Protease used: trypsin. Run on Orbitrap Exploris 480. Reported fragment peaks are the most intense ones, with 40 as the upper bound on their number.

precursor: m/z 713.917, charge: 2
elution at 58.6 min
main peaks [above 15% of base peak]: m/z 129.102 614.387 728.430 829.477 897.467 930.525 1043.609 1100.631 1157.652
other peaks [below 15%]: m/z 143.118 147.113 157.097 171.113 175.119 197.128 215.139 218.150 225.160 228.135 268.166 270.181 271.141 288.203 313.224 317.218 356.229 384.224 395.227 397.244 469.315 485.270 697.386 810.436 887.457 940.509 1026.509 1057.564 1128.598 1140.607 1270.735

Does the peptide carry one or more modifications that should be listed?
No.

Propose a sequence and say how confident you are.
1) GVIGGITTNPSLVAK (prob. 99%)

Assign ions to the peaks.
y1 at 147.113; y2 at 218.150; y3 at 317.218; y6 at 614.387; y7 at 728.430; y8 at 829.477; y9 at 930.525; y10 at 1043.609; y11 at 1100.631; y12 at 1157.652; y13 at 1270.735; b2 at 157.097; b3 at 270.181; b5 at 384.224; a2 at 129.102; a5 at 356.229; internal IG-CO at 143.118; internal IG at 171.113; internal IT-H2O at 197.128; internal IT at 215.139; internal IGG at 228.135; internal PSLV at 397.244

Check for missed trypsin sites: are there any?
None.